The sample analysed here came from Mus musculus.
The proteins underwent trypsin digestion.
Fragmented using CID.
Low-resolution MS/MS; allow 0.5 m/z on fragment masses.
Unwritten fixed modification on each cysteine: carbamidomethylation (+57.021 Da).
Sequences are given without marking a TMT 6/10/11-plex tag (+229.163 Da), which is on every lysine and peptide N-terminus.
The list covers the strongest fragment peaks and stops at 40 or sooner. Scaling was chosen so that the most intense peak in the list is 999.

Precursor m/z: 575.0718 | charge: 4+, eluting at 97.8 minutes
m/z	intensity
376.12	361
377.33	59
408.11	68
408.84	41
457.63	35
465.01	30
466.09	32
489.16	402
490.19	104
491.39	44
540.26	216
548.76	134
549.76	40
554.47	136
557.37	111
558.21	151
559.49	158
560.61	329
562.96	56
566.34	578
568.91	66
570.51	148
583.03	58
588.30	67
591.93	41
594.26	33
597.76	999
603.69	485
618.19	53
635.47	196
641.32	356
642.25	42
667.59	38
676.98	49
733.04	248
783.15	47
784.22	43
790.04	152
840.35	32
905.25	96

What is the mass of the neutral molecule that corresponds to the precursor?
Mass (neutral) 2296.258 Da, computed as (m/z − 1.00728) × 4.

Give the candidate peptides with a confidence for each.
ELLHNQNSWLNTELK
P(correct): 98%
Not ruled out: -

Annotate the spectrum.
* 376.12 = y1
* 489.16 = y2
* 490.19 = y2 isotope
* 540.26 = b7++
* 557.37 = a3
* 733.04 = b10++
* 790.04 = b11++
* 840.35 = b12++
* 905.25 = b13++

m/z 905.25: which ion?
The m/z 905.25 peak is b13++, meaning the first 13 residues (ELLHNQNSWLNTE), charge 2+.

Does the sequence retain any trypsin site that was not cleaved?
The peptide contains none.

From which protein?
Nucleoprotein TPR (Tpr, F6ZDS4), residues 262 to 276.